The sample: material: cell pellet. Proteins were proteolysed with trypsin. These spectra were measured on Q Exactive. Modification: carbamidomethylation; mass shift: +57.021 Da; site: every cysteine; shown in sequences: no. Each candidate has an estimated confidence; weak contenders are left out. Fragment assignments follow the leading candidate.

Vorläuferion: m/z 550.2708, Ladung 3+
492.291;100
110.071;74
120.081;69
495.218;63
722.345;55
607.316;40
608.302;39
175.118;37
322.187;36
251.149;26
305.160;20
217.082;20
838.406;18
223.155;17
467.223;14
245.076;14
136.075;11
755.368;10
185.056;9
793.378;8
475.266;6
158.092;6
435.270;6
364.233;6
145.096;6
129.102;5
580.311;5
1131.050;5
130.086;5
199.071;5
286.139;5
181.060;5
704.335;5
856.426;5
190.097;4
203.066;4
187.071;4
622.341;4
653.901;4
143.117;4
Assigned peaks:
* 110.071 = Imm-H
* 120.081 = Imm-F
* 158.092 = y1-NH3
* 175.118 = y1
* 187.071 = internal-AD
* 217.082 = a2
* 223.155 = internal-LH-CO
* 245.076 = b2
* 251.149 = internal-LH
* 286.139 = internal-DGL
* 305.160 = y2-NH3
* 322.187 = y2
* 364.233 = internal-LHI
* 435.270 = y3
* 467.223 = a4
* 475.266 = y4-NH3
* 492.291 = y4
* 495.218 = b4
* 580.311 = a5
* 607.316 = y5
* 608.302 = b5
* 704.335 = y6-H2O
* 722.345 = y6
* 755.368 = b6
* 793.378 = y7
* 838.406 = b7-H2O
Peptide call: DELHIFTADDGLFR, very high, 99%
Modified residues: none; Formula: C74H109N19O24; Precursor error: +0.8 ppm; Matched intensity: 90%; Observed mass: 1647.791 Da